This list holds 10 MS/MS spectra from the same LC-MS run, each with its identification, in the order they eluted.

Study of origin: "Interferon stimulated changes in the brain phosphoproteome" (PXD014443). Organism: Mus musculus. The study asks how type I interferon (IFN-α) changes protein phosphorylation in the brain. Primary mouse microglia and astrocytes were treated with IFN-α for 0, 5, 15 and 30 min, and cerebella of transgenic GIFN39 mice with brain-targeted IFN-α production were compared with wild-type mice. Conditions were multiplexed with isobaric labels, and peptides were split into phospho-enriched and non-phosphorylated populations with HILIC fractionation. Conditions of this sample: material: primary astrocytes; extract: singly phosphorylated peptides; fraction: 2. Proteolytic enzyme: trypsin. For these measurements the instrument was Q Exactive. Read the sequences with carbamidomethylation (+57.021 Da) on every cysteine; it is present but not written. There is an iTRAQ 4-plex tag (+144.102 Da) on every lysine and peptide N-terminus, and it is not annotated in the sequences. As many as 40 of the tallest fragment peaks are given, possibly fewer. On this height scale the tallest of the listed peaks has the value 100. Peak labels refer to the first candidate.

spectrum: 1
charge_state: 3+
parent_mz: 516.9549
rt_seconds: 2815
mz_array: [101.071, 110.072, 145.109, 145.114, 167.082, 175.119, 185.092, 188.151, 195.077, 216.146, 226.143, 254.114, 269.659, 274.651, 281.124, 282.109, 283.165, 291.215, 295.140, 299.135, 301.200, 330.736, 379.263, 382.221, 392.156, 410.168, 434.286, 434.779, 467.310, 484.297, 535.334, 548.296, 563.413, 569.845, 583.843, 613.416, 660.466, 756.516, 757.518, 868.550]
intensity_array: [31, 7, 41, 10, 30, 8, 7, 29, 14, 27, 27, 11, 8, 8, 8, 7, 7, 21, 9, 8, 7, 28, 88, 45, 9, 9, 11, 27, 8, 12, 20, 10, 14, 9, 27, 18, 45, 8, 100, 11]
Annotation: 101.071 immonium Q | 145.109 tag ion | 167.082 internal-PS-H2O | 185.092 internal-PS | 188.151 a1+ | 216.146 b1+ | 291.215 y1+ | 330.736 y3++ | 379.263 y4++ | 382.221 b3-H3PO4+ | 434.779 y5-NH3++ | 467.310 internal-PPK | 484.297 prec-H3PO4+++ | 535.334 y7++ | 563.413 y2+ | 569.845 y8-H3PO4++ | 660.466 y3+ | 757.518 y4+ | 868.550 y5-NH3+
Match: APS[Phospho]PSQPPKK
Est. probability: 0.99
Formula: C58[13C]9H114N16[15N]3O20P; Precursor error: -0.6 ppm; Stretches of unproven order: P2-S3, P4-Q6

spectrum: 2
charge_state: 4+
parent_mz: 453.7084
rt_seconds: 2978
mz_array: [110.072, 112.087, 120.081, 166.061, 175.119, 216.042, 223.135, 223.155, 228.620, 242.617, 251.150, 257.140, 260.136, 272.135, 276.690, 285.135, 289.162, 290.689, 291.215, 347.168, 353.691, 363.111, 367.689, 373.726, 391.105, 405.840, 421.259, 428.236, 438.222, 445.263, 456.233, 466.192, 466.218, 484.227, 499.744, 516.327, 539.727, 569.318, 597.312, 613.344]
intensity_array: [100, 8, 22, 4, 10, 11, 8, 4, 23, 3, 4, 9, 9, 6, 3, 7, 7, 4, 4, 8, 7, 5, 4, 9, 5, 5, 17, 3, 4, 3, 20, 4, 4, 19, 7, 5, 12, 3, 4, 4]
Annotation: 110.072 immonium H | 112.087 immonium R-NH3 | 120.081 immonium F | 175.119 y1+ | 216.042 immonium Y(ph) | 223.135 y3++ | 223.155 internal-HL-CO | 242.617 b3++ | 251.150 internal-HL | 257.140 internal-HF-CO | 260.136 b1+ | 272.135 y2-NH3+ | 285.135 internal-HF | 289.162 y2+ | 347.168 b2+ | 363.111 internal-FY[Phospho]-CO | 367.689 b5++ | 391.105 internal-FY[Phospho] | 405.840 y8+++ | 428.236 y3-NH3+ | 445.263 y3+ | 456.233 a3+ | 466.192 y6++ | 466.218 b3-H2O+ | 484.227 b3+ | 539.727 y7++ | 569.318 a4+ | 597.312 b4+
Match: DSHLHFY[Phospho]QDRNR
Est. probability: 0.99
Formula: C72[13C]3H111N25[15N]O25P; Precursor error: +1.2 ppm; Stretches of unproven order: Y7-D9

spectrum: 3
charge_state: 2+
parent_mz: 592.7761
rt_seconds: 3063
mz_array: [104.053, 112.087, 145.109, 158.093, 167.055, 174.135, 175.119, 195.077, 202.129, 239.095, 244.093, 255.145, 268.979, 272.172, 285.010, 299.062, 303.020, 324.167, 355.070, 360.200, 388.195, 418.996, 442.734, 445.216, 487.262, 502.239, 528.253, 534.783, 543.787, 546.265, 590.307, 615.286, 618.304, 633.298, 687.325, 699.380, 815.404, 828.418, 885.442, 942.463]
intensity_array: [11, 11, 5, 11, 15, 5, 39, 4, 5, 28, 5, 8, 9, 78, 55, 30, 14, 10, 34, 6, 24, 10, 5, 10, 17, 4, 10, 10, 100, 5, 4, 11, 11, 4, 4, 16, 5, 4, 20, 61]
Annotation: 112.087 immonium R-NH3 | 145.109 tag ion | 158.093 y1-NH3+ | 174.135 a1+ | 175.119 y1+ | 202.129 b1+ | 244.093 internal-GEG | 255.145 y2-NH3+ | 272.172 y2+ | 360.200 a3+ | 388.195 b3+ | 445.216 b4+ | 528.253 b5-H2O+ | 543.787 prec-H3PO4++ | 546.265 b5+ | 615.286 b6-H2O+ | 633.298 b6+ | 699.380 y7-H3PO4+ | 815.404 b8-H3PO4+ | 828.418 y8-H3PO4+ | 885.442 y9-H3PO4+
Match: GGEGTSLS[Phospho]PR
Est. probability: 0.98
Formula: C42[13C]3H78N14[15N]O20P; Precursor error: +1.7 ppm; Stretches of unproven order: G2-E3, L7-S8

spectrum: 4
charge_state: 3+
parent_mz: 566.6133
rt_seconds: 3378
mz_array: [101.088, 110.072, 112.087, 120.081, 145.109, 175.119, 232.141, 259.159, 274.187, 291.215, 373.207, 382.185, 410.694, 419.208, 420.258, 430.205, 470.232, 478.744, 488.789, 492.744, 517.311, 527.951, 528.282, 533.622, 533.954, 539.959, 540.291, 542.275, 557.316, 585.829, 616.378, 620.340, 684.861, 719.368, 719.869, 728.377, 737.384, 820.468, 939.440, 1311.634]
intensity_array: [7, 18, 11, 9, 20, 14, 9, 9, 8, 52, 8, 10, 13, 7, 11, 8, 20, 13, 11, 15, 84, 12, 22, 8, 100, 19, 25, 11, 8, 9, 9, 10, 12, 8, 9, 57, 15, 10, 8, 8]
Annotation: 110.072 immonium H | 112.087 immonium R-NH3 | 120.081 immonium F | 145.109 tag ion | 232.141 b1+ | 259.159 y3++ | 274.187 y1-NH3+ | 291.215 y1+ | 419.208 b7-H3PO4++ | 420.258 y2+ | 430.205 b3-H3PO4+ | 488.789 y7++ | 492.744 b8-H3PO4++ | 517.311 y3+ | 533.954 prec-H3PO4+++ | 542.275 b9-H3PO4++ | 557.316 y8++ | 585.829 y9++ | 616.378 y4+ | 620.340 y10-H3PO4++ | 684.861 y11-H3PO4++ | 820.468 y6+
Match: SES[Phospho]GHRGFVPEK
Est. probability: 0.99
Formula: C65[13C]6H113N20[15N]2O24P; Precursor error: +0.2 ppm; Stretches of unproven order: E2-S3, G7-F8

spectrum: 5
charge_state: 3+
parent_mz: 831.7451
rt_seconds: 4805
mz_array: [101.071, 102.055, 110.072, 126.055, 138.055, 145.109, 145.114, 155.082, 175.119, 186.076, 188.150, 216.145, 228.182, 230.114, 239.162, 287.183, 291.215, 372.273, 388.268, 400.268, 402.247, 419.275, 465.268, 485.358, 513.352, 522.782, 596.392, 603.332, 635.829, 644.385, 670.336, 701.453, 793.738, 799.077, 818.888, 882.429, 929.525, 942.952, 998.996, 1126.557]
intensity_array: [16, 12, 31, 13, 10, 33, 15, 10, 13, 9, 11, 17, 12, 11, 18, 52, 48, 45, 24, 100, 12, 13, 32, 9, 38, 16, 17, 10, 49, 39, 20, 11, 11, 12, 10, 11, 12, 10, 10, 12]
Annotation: 101.071 immonium Q | 102.055 immonium E | 145.109 tag ion | 188.150 a1+ | 216.145 b1+ | 230.114 internal-TQ | 287.183 b2+ | 291.215 y1+ | 372.273 a3+ | 400.268 b3+ | 402.247 y2-NH3+ | 419.275 y2+ | 465.268 y6++ | 485.358 a4+ | 513.352 b4+ | 522.782 y7++ | 596.392 b5-H2O+ | 635.829 y9++ | 644.385 y4+ | 670.336 y10-H3PO4++ | 929.525 y6+
Match: AALLTQQADS[Phospho]PEDREPQQK
Est. probability: 0.90
Other candidates: AALLT[Phospho]QQADSPEDREPQQK, 0.05
Too few site-determining ions to place the modification firmly.
Formula: C96[13C]6H170N29[15N]2O39P; Precursor error: -0.7 ppm; Stretches of unproven order: T5-S10, P11-E12, R14-E15, P16-Q17

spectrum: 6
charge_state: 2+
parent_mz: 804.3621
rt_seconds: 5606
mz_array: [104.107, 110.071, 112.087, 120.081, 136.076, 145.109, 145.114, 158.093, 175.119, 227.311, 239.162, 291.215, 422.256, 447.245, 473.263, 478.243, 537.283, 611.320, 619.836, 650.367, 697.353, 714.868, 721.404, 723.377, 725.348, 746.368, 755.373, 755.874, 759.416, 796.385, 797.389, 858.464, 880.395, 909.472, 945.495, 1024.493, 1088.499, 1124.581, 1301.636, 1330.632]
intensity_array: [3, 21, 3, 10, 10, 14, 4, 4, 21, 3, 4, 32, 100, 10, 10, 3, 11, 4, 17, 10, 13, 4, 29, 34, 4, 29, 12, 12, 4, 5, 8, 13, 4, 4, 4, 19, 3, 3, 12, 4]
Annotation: 110.071 immonium H | 120.081 immonium F | 145.109 tag ion | 291.215 y1+ | 422.256 y2+ | 537.283 y3+ | 650.367 y4+ | 721.404 y5+ | 755.373 prec-H3PO4++ | 755.874 prec-H3PO4++ iso1 | 858.464 y6+ | 945.495 y7+ | 1088.499 b9-H3PO4+
Match: S[Phospho]GM[Oxidation]FSHALDMK
Est. probability: 0.90
Other candidates: SGM[Oxidation]FS[Phospho]HALDMK, 0.05
Too few site-determining ions to place the modification firmly.
Formula: C60[13C]6H107N16[15N]2O22PS2; Precursor error: -2.0 ppm; Stretches of unproven order: S1-F4

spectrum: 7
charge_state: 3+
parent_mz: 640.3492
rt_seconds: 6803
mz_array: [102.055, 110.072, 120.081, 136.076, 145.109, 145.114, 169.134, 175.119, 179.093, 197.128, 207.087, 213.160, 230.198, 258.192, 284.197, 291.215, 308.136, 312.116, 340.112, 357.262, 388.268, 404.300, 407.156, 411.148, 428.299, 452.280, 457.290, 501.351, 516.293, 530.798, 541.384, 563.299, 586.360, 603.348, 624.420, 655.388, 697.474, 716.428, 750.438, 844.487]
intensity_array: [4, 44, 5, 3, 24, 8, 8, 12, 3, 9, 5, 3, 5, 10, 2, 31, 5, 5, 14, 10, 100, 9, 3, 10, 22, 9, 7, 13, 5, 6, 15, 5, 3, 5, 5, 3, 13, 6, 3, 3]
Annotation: 102.055 immonium E | 110.072 immonium H | 145.109 tag ion | 169.134 internal-PV-CO | 197.128 internal-PV | 213.160 internal-VL | 230.198 a1+ | 258.192 b1+ | 284.197 internal-VAL | 291.215 y1+ | 357.262 b2+ | 388.268 y2+ | 428.299 b3+ | 452.280 y7-H3PO4++ | 501.351 y3+ | 541.384 b4+ | 624.420 b5-CH4SO+ | 697.474 y5+
Match: IVALM[Oxidation]ETHS[Phospho]PVLPK
Est. probability: 0.98
Formula: C78[13C]6H144N19[15N]2O25PS; Precursor error: +0.8 ppm; Stretches of unproven order: M5-S9, P10-V11

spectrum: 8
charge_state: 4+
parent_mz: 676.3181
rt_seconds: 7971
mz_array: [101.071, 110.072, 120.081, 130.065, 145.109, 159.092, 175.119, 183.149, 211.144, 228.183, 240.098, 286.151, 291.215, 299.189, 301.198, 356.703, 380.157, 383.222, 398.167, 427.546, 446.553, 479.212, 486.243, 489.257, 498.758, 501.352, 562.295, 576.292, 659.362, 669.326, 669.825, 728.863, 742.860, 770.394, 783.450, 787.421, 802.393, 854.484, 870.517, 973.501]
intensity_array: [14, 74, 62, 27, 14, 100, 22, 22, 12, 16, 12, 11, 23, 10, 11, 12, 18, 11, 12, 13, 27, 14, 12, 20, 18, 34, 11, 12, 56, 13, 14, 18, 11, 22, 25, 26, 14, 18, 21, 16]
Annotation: 101.071 immonium Q | 110.072 immonium H | 120.081 immonium F | 145.109 tag ion | 159.092 immonium W | 175.119 y1+ | 286.151 y2-NH3+ | 299.189 b4-H3PO4++ | 356.703 b5-H3PO4++ | 479.212 b11+++ | 489.257 y3+ | 576.292 b9-H3PO4++ | 659.362 y5+ | 669.326 b11-H3PO4++ | 669.825 b11-H3PO4++ iso1 | 742.860 b12-H3PO4++ | 770.394 y6-NH3+ | 787.421 y6+ | 973.501 y7+
Match: RRAS[Phospho]DSNTHEGFFWQGLWQR
Est. probability: 0.98
Formula: C114[13C]3H169N37[15N]O35P; Precursor error: +0.4 ppm; Stretches of unproven order: R1-G11, G16-L17, W18-Q19

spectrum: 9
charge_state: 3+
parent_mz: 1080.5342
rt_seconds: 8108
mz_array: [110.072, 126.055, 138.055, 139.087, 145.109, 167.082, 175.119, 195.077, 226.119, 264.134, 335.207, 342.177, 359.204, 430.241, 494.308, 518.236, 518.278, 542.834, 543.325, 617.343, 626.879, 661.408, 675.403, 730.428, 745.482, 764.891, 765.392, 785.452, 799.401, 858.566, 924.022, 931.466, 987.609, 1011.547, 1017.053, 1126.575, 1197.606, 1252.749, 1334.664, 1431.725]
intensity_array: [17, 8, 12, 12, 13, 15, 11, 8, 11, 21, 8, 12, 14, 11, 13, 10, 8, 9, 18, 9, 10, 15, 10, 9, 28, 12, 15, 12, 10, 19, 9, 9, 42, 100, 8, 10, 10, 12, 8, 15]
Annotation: 110.072 immonium H | 145.109 tag ion | 175.119 y1+ | 342.177 y3-NH3+ | 359.204 y3+ | 430.241 y4+ | 494.308 b7++ | 518.236 internal-PPHAD | 542.834 b8++ | 543.325 y5+ | 626.879 b10-H3PO4++ | 675.403 b11-H3PO4++ | 745.482 b5+ | 764.891 y14++ | 765.392 y14++ iso1 | 785.452 y7+ | 799.401 y15-H3PO4++ | 858.566 b6+ | 987.609 b7+ | 1011.547 y9+ | 1126.575 y10+ | 1197.606 y11+ | 1252.749 b10-H3PO4+ | 1334.664 y12+ | 1431.725 y13+
Match: SLAGKLEPVS[Phospho]PPS[Phospho]PPHADPELELAPSR
Est. probability: 0.99
Formula: C132[13C]6H225N35[15N]2O48P2; Precursor error: -3.5 ppm; Stretches of unproven order: S1-K5, V9-S13, P19-E20, L21-E22, P25-S26

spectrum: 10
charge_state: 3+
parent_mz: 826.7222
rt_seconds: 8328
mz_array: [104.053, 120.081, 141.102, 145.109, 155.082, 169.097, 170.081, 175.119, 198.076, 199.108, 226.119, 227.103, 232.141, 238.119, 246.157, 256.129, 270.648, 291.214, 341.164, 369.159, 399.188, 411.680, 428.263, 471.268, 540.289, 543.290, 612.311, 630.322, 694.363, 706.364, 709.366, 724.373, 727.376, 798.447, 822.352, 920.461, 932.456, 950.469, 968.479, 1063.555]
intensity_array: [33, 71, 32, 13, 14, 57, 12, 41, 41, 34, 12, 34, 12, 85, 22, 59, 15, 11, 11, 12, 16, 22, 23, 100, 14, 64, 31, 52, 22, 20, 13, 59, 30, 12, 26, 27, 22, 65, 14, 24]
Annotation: 104.053 immonium M | 120.081 immonium F | 141.102 internal-PA-CO | 145.109 tag ion | 155.082 internal-PG | 169.097 internal-PA | 175.119 y1+ | 199.108 internal-PE-CO | 226.119 internal-PGA | 227.103 internal-PE | 232.141 b1+ | 238.119 internal-PAS-H2O | 246.157 y2+ | 256.129 internal-PAS | 270.648 y6-H3PO4++ | 399.188 internal-PVDS | 411.680 y8++ | 428.263 b3+ | 471.268 y5+ | 540.289 y6-H3PO4+ | 543.290 b4+ | 612.311 b5-H2O+ | 630.322 b5+ | 709.366 b6-H2O+ | 724.373 y8-H3PO4+ | 727.376 b6+ | 822.352 y8+ | 950.469 y10-H3PO4+ | 1063.555 b10-H2O+
Match: SPVDSPVPASMFAPEPSS[Phospho]PGAAR
Est. probability: 0.98
Formula: C102[13C]3H165N27[15N]O37PS; Precursor error: +1.1 ppm; Stretches of unproven order: P2-V3, V7-E15, P16-S18, P19-A21